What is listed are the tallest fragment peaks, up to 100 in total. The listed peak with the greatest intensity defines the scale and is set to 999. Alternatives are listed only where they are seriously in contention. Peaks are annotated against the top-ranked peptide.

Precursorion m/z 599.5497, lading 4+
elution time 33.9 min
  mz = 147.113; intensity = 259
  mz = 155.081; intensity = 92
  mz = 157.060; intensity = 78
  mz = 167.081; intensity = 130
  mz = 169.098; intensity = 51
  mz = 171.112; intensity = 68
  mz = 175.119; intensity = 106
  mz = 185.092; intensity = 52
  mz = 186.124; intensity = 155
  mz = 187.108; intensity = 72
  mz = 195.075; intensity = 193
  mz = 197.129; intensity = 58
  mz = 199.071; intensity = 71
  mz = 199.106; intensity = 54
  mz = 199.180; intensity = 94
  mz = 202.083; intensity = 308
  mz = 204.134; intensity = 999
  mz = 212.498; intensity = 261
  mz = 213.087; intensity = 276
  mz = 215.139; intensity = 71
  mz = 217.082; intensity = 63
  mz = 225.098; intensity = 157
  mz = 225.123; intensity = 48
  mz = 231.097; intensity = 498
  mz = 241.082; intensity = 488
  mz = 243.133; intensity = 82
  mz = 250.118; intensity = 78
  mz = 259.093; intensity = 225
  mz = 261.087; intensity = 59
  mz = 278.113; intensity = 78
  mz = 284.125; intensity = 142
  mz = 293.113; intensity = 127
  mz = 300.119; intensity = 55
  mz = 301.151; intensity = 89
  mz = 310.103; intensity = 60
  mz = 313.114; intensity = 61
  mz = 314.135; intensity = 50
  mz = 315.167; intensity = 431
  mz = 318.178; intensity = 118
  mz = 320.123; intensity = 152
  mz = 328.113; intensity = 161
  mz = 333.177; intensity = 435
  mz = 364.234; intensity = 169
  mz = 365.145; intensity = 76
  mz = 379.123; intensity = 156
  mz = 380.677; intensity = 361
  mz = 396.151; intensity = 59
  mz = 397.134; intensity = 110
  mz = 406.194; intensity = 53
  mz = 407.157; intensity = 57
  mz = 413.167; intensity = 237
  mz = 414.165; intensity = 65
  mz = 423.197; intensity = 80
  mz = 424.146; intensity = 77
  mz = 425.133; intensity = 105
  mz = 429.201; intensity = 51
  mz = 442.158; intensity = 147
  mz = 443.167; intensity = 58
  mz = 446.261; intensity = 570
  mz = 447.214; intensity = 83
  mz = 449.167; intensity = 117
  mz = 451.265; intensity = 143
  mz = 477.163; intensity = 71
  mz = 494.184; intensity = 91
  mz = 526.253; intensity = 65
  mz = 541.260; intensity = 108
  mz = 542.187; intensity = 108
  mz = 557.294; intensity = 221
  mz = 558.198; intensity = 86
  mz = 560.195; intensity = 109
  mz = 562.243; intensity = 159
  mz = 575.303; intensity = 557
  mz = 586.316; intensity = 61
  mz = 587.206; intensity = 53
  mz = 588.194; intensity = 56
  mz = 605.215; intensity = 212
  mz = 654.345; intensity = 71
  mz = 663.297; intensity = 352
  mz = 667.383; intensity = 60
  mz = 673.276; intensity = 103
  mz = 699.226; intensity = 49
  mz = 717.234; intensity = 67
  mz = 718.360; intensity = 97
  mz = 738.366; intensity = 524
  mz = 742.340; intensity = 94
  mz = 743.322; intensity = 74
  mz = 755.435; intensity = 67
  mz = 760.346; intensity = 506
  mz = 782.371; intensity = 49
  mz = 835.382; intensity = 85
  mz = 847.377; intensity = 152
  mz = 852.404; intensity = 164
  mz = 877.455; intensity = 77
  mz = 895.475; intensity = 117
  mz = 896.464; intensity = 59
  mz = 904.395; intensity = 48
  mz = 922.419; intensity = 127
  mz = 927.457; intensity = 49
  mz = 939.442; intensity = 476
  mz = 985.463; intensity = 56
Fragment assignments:
| m/z | ion |
|---|---|
| 147.11 | y_1 |
| 186.12 | y_2-H2O |
| 187.11 | y_2-NH3 |
| 199.18 | a_2 |
| 204.13 | y_2 |
| 284.13 | internal PGE |
| 301.15 | y_3-NH3 |
| 314.14 | internal PTD |
| 318.18 | y_3 |
| 364.23 | b_3 |
| 380.68 | y_7²⁺ |
| 413.17 | internal PGEE |
| 429.20 | internal GEEL |
| 447.21 | y_4 |
| 451.27 | b_4 |
| 526.25 | internal PGEEL |
| 562.24 | y_5 |
| 663.30 | y_6 |
| 718.36 | b_13²⁺ |
| 742.34 | y_7-H2O |
| 743.32 | y_7-NH3 |
| 760.35 | y_7 |
| 782.37 | b_7 |
| 847.38 | y_8 |
| 877.46 | b_8-H2O |
| 895.48 | b_8 |
Sequence: LIHSPM[Oxidation]SLKPGEELSPTDENGK
Posterior probability: 0.98
Mods: oxidation on M6
Elemental formula: C102H167N27O37S
Calculated mass: 2394.1737 Da
Matched intensity: 31%
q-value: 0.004
Species: Homo sapiens
Peptide ends: one end was not made by the enzyme

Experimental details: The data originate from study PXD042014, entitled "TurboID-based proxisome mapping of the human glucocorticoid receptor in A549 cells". The sample was prepared from Homo sapiens. Experimental condition: strain: A549; material: cells; extract: streptavidin pull-down of biotinylated proteins. Protease for the digest: trypsin. Fragmentation by HCD; spectra measured on Q Exactive HF.